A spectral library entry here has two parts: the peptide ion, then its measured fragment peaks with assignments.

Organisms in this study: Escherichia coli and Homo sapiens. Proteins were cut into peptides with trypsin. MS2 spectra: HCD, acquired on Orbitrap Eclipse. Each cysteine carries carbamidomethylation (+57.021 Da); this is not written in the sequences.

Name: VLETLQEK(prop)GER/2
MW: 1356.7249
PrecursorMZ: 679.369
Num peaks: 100
102.055 4 Imm-E
110.071 10
120.081 6
129.102 33
130.086 7
136.076 8
140.107 23
141.102 4
143.118 5
147.113 13
157.134 5
159.113 8
169.097 6
171.149 7
173.128 4
175.119 27 y1
181.551 9
185.092 4
185.128 4
185.165 98 a2
187.108 6
187.144 5 internal-TL-28
201.123 6
213.087 10 internal-ET-18
213.160 66 b2
215.139 11 internal-TL
216.098 6
223.155 5
226.119 11
231.098 5 internal-ET
240.134 5
242.150 7 internal-LQ
243.134 14 internal-LE
244.130 4
246.181 4
251.150 7
258.109 4 internal-QE
258.145 4
270.218 6
286.140 5
296.197 4
304.162 6 y2
314.171 4 internal-EK(prop)
314.208 5 a3
326.171 13 internal-LET-18
329.219 4
342.203 15 b3
343.199 4 internal-TLQ
344.182 7 internal-LET
361.183 27 y3
392.701 5 y6-18^2
401.706 4 y6^2
425.240 8 b4-18
439.256 4
443.250 10 b4
458.250 5 y7^2
526.274 4
528.277 4 y4-17
528.340 4
538.324 5 b5-18
545.304 29 y4
575.809 7
616.996 4
617.332 6
620.833 4 y10-18^2
646.006 6
646.340 8
655.677 4
656.337 4 y5-18
670.366 5 p-18^2
674.347 41 y5
751.398 4
784.396 7 y6-18
785.382 12 y6-17
802.405 92 y6
839.937 7
840.437 8
845.446 6
861.426 4
866.426 8
885.464 7
915.489 51 y7
924.986 5
925.488 8
933.984 5
934.484 6
959.411 6
968.499 9
972.504 5
974.499 10
998.528 4 y8-18
1016.536 90 y8
1051.534 5
1059.600 7
1107.541 13
1127.570 24 y9-18
1145.578 100 y9
1160.504 6
1174.608 4
1258.661 10 y10
Reliability: 90%

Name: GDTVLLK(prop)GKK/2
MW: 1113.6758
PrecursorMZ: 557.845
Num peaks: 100
84.045 14
84.081 38 Imm-K-17
86.097 38 Imm-L/I
87.056 5
102.056 12
110.072 37
120.081 5
129.103 100 y1-18
130.087 12 y1-17
136.077 45
140.108 20
143.119 19
147.114 27 y1
157.098 10
157.135 6
158.093 6
171.114 16
173.057 7 b2
173.130 11
175.120 22
181.547 7
183.078 7
185.093 6
185.130 7
186.125 10
201.125 14
209.141 13
215.141 8
226.120 6
229.120 9
230.152 6
237.137 9
242.152 6
244.131 7
244.167 5
256.095 10 b3-18
265.120 22
272.126 13
274.105 22 b3
293.116 7
298.215 6
299.174 5
327.169 12
332.232 10 y3
345.180 7 a4
355.164 11 b4-18
366.696 6
373.175 7 b4
375.238 6
408.699 6
421.301 6 y7^2
471.825 13 y8^2
501.272 8
501.771 12
516.355 16 y4
538.303 5
548.844 7 p-18^2
552.594 11
552.928 8
579.294 9
595.325 16
614.299 8
614.634 11
629.440 26 y5
647.984 17
648.317 20
648.650 12
685.677 11
686.012 10
686.347 7
695.333 7
695.836 7
707.353 17
722.688 7
723.021 5
723.357 6
728.691 7
729.026 10
729.372 5
732.385 7
742.525 50 y6
750.865 7
751.364 8
759.856 11
762.049 9
762.385 7
786.883 5
816.391 12
818.407 5
822.381 36
828.387 22
841.592 13 y7
861.428 6
869.435 6
877.441 16
920.944 9
929.510 7
951.425 8
971.470 8
976.510 6
Reliability: 85%